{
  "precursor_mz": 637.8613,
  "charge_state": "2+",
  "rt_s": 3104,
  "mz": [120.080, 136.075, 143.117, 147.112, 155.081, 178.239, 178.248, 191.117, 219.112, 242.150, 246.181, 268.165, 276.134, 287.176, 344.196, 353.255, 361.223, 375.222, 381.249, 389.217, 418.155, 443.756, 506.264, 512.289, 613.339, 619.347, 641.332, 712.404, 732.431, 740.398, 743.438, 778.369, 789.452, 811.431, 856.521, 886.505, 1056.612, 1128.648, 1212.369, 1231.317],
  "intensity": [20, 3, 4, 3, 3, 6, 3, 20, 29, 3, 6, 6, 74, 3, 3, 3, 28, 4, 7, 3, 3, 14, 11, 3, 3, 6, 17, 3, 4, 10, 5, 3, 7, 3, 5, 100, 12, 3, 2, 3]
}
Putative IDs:
  FAGLPGLIMEVK [near certain, 99%]
Modifications: none
Calculated monoisotopic mass: 1273.7104 Da
Mass error: -1.9 ppm
Intensity explained: 85%
Precursor neutral mass: 1273.708 Da
Order taken from the database: F1-A2
Matched peaks:
- imm F, 120.080
- y1, 147.112
- internal PG, 155.081
- a2, 191.117
- b2, 219.112
- internal AGL, 242.150
- y2, 246.181
- internal GLP, 268.165
- b3, 276.134
- a4, 361.223
- y3, 375.222
- internal LPGL, 381.249
- b4, 389.217
- y8^2, 443.756
- y4, 506.264
- internal PGLIM, 512.289
- y5, 619.347
- internal PGLIME, 641.332
- y6, 732.431
- y7, 789.452
- y8, 886.505
- y10, 1056.612

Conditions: The material is from Prevotella intermedia ATCC 25611 = DSM 20706. Experimental condition: strain: ATCC 25611; medium: brain-heart infusion and tryptic soy broth with hemin, vitamin K and cysteine; time: 24 h growth. Protease: trypsin. Instrument and fragmentation method: Orbitrap Fusion Lumos, HCD.